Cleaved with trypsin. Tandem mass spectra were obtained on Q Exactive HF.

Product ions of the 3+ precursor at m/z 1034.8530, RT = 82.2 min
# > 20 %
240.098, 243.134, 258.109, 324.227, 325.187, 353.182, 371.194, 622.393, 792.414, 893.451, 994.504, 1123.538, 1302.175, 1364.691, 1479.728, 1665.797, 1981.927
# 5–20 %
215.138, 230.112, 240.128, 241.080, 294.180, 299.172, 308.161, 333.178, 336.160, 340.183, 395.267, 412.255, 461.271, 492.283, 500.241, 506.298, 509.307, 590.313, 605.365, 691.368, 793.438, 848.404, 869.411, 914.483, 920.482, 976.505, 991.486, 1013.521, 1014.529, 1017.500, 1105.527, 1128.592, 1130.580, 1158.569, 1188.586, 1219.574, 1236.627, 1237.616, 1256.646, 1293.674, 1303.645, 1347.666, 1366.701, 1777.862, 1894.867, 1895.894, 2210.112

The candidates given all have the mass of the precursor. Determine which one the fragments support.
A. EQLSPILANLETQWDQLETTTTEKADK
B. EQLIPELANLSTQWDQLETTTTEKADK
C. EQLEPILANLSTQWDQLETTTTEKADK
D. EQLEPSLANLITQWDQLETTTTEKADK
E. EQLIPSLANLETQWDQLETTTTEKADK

C = EQLEPILANLSTQWDQLETTTTEKADK.

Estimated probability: 0.99
Assigned peaks:
b2-H2O 240.098
b3-H2O 353.182
b2 258.109
y10 1123.538
internal LE 243.134
y9 994.504
y14 1665.797
y13 1479.728
y8 893.451
y23(2+) 1302.175
internal PIL 324.227
y17 1981.927
b3 371.194
y7 792.414
internal PILANL 622.393
y12 1364.691
y4 461.271
y12-NH3 1347.666
y11 1236.627
y24(2+) 1366.701
y16 1894.867
b2-NH3 241.080
y3 333.178
y6 691.368
y10-H2O 1105.527
y9-H2O 976.505
b19 2210.112
internal PILAN 509.307
internal LAN 299.172
internal PILA 395.267
y17(2+) 991.486
y21-NH3(2+) 1188.586
y23-NH3(2+) 1293.674
y5 590.313
internal LE-CO 215.138
b4 500.241
internal ILAN 412.255
a2 230.112